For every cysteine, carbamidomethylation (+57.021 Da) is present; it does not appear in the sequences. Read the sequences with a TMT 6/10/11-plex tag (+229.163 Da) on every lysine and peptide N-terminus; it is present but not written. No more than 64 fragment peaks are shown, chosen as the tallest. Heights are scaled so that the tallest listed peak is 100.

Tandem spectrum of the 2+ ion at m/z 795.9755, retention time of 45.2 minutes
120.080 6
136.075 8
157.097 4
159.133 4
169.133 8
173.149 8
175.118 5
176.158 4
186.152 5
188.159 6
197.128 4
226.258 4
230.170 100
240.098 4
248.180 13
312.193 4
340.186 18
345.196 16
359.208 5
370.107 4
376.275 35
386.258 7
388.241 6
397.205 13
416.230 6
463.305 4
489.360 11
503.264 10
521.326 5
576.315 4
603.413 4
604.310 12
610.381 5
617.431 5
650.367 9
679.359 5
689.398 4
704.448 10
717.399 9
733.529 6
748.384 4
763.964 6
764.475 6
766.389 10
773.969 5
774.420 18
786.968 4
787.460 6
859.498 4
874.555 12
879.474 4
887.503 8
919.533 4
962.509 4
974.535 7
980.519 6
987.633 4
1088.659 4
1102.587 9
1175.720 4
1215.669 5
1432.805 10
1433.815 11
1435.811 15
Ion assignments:
376.275: y1 +K
489.360: y2 +I
704.448: y4 +SQ
874.555: y6 +GL
987.633: y7 +L
1175.720: y9 +ST
345.196: b1 +D
416.230: b2 +A
503.264: b3 +S
604.310: b4 +T
717.399: b5 +L
774.420: b6 +G
887.503: b7 +L
974.535: b8 +S
1102.587: b9 +Q
1215.669: b10 +I
388.241: a2
576.315: a4
689.398: a5
786.968: parent-H2O^2
787.460: parent-NH3^2
230.170: tag ion
Putative peptide: DASTLGLSQIK
Confidence: 0.99
Modified residues: only the fixed ones
Molecular formula: C64[13C]8H125N15[15N]2O22
Calculated monoisotopic mass: 1589.9394 Da
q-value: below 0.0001
Organism: Homo sapiens

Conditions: Organism(s): Homo sapiens. Sample conditions: strain: SaOS-2; material: osteosarcoma cells; tmt mix: MST4 overexpression and empty vector control, three replicates each. Enzyme used for proteolysis: trypsin. Acquisition: HCD on Orbitrap Fusion.